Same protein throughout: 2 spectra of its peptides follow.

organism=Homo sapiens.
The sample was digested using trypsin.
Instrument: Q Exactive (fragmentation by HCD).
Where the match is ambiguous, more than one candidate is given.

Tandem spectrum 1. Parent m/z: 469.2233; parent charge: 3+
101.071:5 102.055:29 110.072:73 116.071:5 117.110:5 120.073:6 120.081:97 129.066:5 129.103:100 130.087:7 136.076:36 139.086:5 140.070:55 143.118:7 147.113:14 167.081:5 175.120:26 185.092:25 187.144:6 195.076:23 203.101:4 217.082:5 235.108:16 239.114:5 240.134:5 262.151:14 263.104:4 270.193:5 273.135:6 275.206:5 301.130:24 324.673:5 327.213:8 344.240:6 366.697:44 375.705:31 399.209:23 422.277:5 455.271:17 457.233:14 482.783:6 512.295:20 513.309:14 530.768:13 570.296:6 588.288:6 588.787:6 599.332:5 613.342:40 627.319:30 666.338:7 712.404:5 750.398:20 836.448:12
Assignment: ETDFYHTLHSR (99%)
Peak assignments: a1 at 102.055 | imm H at 110.072 | imm F at 120.081 | imm Y at 136.076 | y1 at 175.120 | a2 at 203.101 | int. TD at 217.082 | int. DF-CO at 235.108 | int. HT at 239.114 | y2 at 262.151 | int. DF at 263.104 | int. YH-CO at 273.135 | int. YH at 301.130 | y6-H2O 2+ at 366.697 | y6 2+ at 375.705 | y3 at 399.209 | y7 2+ at 457.233 | y4 at 512.295 | y8 2+ at 530.768 | y9 2+ at 588.288 | y9 2+ isotope at 588.787 | y5 at 613.342 | y6 at 750.398

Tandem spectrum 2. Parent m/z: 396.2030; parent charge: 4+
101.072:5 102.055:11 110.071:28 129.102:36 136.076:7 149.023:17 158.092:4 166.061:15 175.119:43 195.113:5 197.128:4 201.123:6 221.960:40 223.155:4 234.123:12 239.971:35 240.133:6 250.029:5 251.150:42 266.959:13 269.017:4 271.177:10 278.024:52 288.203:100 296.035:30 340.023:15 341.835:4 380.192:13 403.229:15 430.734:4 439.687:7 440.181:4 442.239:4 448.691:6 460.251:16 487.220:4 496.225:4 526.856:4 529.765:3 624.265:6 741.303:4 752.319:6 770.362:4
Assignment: LHEEDQKEIGDLR (99%)
Peak assignments: imm Q at 101.072 | imm E at 102.055 | imm H at 110.071 | y1-NH3 at 158.092 | y1 at 175.119 | a2 at 223.155 | b2 at 251.150 | y2-NH3 at 271.177 | y2 at 288.203 | b3 at 380.192 | y3 at 403.229 | y4-H2O at 442.239 | y4 at 460.251 | b8-H2O 2+ at 496.225 | b5 at 624.265 | b6 at 752.319

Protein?
Disks large homolog 5 (DLG5, Q8TDM6).